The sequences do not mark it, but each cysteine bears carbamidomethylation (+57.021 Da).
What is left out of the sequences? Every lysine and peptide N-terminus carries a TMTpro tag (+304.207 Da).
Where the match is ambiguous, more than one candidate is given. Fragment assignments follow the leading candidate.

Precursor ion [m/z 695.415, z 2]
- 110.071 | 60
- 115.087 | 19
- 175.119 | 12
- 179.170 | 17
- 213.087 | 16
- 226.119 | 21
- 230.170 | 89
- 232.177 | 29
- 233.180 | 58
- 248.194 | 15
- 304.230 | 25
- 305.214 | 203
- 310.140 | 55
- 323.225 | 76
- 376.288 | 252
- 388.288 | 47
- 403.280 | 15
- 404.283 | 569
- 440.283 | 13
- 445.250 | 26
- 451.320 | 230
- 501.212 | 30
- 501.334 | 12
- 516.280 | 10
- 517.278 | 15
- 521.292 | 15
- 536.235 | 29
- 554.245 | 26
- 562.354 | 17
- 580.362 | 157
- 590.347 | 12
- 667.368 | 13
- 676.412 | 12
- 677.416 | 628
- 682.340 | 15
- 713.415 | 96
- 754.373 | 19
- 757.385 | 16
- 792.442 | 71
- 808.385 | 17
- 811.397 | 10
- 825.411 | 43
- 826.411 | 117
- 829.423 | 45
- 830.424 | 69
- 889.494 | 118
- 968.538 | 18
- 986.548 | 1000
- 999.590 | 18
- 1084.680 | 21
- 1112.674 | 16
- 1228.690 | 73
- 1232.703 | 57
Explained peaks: y1 +K at 451.32, y2 +E at 580.36, y3 +P at 677.42, y4 +D at 792.44, y5 +P at 889.49, y5++ at 445.25, y6 +P at 986.55, b1 +V at 404.28, b2 +P at 501.33, b4 +PD at 713.42, y2-H2O at 562.35, y6-H2O at 968.54, a1 at 376.29, int PD at 213.09, int PPD at 310.14, int PPDPE at 536.24, whole tag at 305.21
Match: VPPDPEK
Reliability: 99%
Modifications: only the fixed ones | Intensity explained: 75% | Cleavages seen: 6 of 6 | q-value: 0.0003 | Neutral mass: 1388.815 Da | Residues the ladder does not order: none

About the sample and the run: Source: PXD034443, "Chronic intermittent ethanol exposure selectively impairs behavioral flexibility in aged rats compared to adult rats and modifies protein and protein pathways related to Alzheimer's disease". The sample was obtained from Rattus norvegicus. Sample conditions: material: hippocampus; time: aged (70 weeks old at start); tmt mix: ethanol gavage and water gavage rats; fraction: 22. Proteins were subjected to digestion with trypsin. Measurements were performed with Q Exactive HF as the instrument.